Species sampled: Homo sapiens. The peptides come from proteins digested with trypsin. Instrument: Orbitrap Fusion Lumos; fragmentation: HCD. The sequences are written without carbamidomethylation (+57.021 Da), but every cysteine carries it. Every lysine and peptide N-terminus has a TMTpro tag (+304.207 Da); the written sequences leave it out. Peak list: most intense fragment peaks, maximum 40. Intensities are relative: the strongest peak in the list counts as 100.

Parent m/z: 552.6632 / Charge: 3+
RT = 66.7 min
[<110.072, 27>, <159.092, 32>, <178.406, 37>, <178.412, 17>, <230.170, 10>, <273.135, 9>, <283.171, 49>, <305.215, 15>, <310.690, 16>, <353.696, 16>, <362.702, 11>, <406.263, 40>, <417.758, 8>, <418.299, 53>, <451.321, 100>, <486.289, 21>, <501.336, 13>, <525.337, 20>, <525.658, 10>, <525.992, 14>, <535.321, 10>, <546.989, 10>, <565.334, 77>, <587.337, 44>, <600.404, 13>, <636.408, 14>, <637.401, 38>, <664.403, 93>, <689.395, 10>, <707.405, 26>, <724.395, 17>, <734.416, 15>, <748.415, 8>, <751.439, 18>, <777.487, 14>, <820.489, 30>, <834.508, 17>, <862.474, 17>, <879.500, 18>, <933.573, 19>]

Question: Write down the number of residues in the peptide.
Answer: 9 residues.

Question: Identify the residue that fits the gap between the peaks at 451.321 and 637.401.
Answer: The observed gap, 186.080, agrees with the residue mass of tryptophan (W), 186.079.

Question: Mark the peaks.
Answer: 451.321 = y1 +K | 637.401 = y2 +W | 751.439 = y3 +N | 879.500 = y5 +GA | 418.299 = b1 +I | 565.334 = b2 +M[Oxidation] | 664.403 = b3 +V | 777.487 = b4 +L | 834.508 = b5 +G | 310.690 = y2-NH3++ | 734.416 = y3-NH3 | 862.474 = y5-NH3 | 501.336 = b2-CH4SO | 600.404 = b3-CH4SO | 636.408 = a3 | 546.989 = p-NH3+++ | 159.092 = imm(W) | 305.215 = tag ion

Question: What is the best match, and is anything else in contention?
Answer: IM[Oxidation]VLGANWK (confidence 0.99)

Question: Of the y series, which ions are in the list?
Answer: y1, y2, y3 and y5.

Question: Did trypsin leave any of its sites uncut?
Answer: No missed cleavages.

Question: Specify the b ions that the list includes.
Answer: b1, b2, b3, b4 and b5.

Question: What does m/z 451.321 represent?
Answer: The ion at m/z 451.321 is y1, corresponding to the last residue (K), charge 1+.